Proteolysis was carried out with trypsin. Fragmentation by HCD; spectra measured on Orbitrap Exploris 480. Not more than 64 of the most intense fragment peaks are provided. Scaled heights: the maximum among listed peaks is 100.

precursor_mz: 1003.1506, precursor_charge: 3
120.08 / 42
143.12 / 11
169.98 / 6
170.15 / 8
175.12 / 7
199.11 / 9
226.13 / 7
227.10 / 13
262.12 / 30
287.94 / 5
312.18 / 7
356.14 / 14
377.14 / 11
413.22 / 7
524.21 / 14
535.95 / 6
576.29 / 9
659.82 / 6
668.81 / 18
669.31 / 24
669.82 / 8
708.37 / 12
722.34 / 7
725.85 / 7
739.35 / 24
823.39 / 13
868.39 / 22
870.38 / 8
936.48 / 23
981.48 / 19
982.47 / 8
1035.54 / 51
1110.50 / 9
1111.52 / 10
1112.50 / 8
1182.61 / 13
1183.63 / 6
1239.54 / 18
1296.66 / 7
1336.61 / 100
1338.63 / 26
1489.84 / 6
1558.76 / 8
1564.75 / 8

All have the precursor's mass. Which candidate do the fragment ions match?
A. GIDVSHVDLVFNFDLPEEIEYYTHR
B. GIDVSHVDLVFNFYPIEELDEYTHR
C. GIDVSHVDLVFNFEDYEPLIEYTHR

Answer: A
Ion types: b and y; matched: 19 for A, 11 for B and 11 for C.

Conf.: very high
Fragment annotation: [(1336.61, "y10+"), (1035.54, "b10+"), (120.08, "imm(F)"), (262.12, "int. FN"), (739.35, "y5+"), (669.31, "y10++ M+1"), (936.48, "b9+"), (868.39, "y6+"), (981.48, "y7+"), (668.81, "y10++"), (1239.54, "y9+"), (524.21, "int. FNFD"), (356.14, "int. PEE"), (227.10, "int. PE"), (823.39, "b8+"), (1182.61, "b11+"), (708.37, "b7+"), (143.12, "a2+"), (377.14, "int. NFD"), (1111.52, "y8+ M+1"), (576.29, "y4+"), (199.11, "int. PE-CO"), (1110.50, "y8+"), (1558.76, "b14+"), (1564.75, "y12+"), (1296.66, "b12+"), (312.18, "y2+"), (175.12, "y1+"), (413.22, "y3+"), (659.82, "y10-H2O++")]